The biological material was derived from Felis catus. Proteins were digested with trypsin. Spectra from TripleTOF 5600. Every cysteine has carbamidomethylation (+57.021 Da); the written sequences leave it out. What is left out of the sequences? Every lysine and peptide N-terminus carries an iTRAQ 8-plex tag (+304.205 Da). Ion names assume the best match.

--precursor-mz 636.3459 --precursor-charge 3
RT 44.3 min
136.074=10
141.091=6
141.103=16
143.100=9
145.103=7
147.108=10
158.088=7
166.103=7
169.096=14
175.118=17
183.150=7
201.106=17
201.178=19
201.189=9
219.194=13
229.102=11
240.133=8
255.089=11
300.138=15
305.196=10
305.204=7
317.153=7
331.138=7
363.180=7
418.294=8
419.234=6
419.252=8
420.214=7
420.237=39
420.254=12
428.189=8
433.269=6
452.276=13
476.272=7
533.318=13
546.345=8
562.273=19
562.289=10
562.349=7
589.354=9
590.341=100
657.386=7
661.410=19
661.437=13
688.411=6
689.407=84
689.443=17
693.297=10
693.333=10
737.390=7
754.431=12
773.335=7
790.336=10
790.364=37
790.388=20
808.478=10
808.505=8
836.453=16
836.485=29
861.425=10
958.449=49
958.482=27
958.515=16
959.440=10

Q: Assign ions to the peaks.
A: {"y1 +R": 175.118, "y3 +GM": 363.180, "y5 +AQ": 562.273, "y7 +PM": 790.364, "y9 +PA": 958.449, "b1 +D": 420.237, "b2 +L": 533.318, "b3 +G": 590.341, "b4 +V": 689.407, "b5 +F": 836.485, "y1-NH3": 158.088, "y7-NH3": 773.335, "a3": 562.349, "a4": 661.410, "a5": 808.478, "internal-PA-CO": 141.103, "internal-PA": 169.096, "internal-APM": 300.138}

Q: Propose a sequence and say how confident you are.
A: DLGVFIPAPMAQGMR
Conf.: near certain, 99%

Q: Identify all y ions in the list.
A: y1, y3, y5, y7 and y9.

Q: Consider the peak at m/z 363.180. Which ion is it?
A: Assignment for m/z 363.180: y3, i.e. the last 3 residues (GMR), charge 1+.

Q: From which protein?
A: Eukaryotic translation initiation factor 4 gamma 2 (EIF4G2, A0ABI7YNH9), residues 333 to 347.